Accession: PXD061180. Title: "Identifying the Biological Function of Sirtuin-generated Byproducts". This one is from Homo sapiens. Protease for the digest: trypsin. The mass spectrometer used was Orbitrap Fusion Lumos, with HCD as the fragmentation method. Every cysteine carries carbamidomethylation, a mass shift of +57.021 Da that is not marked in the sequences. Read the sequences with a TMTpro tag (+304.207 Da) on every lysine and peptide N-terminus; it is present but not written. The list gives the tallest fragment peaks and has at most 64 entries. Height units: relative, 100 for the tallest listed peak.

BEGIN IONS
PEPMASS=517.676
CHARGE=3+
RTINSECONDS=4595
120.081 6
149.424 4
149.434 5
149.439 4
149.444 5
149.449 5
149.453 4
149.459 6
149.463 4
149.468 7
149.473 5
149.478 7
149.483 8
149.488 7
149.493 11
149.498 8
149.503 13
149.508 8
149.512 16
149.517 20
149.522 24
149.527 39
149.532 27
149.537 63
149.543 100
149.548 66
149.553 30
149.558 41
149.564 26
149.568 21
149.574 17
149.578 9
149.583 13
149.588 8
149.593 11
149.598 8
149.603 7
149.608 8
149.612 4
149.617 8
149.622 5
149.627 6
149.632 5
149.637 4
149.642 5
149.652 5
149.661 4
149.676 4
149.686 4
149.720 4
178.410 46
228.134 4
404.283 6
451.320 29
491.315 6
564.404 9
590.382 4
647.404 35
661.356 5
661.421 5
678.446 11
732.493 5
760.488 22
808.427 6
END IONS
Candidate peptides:
#1 VSVGILNIK (high)
Modifications: only the fixed ones
Share of listed intensity explained: 14%
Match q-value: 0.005
Protein match: Centrosomal protein of 76 kDa (CEP76, Q8TAP6)
Residues: 241-249
Taxon: Homo sapiens
Measured neutral mass: 1550.006 Da
What each peak is:
| m/z | ion |
|---|---|
| 647.404 | b4+ |
| 451.320 | y1+ |
| 760.488 | b5+ |
| 678.446 | y3+ |
| 564.404 | y2+ |
| 404.283 | b1+ |
| 491.315 | b2+ |
| 661.421 | y3-NH3+ |
| 732.493 | a5+ |
| 590.382 | b3+ |